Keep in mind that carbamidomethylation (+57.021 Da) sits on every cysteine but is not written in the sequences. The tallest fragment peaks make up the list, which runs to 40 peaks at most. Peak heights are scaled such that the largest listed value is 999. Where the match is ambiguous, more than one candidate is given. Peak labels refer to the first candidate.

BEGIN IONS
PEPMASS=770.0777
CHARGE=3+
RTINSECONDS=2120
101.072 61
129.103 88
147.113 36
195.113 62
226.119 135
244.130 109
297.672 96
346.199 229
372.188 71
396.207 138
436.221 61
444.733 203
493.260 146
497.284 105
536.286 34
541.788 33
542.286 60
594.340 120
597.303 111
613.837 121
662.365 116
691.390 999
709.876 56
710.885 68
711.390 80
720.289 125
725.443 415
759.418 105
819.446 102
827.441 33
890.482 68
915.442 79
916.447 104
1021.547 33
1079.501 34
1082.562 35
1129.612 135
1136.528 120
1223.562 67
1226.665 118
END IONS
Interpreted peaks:
imm. Q 101.072
internal-PP 195.113
b2-H2O 226.119
b2 244.130
y6(2+) 297.672
y7(2+) 346.199
b3 372.188
b7(2+) 396.207
b8-NH3(2+) 436.221
b8(2+) 444.733
b9(2+) 493.260
y5 497.284
internal-PPAAAQ 536.286
b10(2+) 541.788
y6 594.340
b5 597.303
y13(2+) 613.837
y14(2+) 662.365
y7 691.390
b14(2+) 709.876
y15(2+) 710.885
y15(2+) M+1 711.390
y16(2+) 759.418
y8 819.446
y9 890.482
b10 1082.562
y12 1129.612
y13 1226.665
Putative peptide: N[Deamidated]KQPQPPPPPPPAAAQPPPGAPR
Certainty: very likely
Lower-ranked matches: NKQ[Deamidated]PQPPPPPPPAAAQPPPGAPR (long shot)
Positional isomers that this scan does not fully resolve.
Elemental formula: C105H162N30O29; Calculated mass: 2307.2124 Da; Intensity explained: 76%; Bond coverage: 13 of 22; Precursor neutral mass: 2307.211 Da; Residues the ladder does not order: N1-K2, P4-Q5, P12-A14, P19-R23

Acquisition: The sample analysed here came from Homo sapiens. The sample: material: bladder tissue; method: LC-MS/MS, Q Exactive HF. Peptide fragmentation: HCD.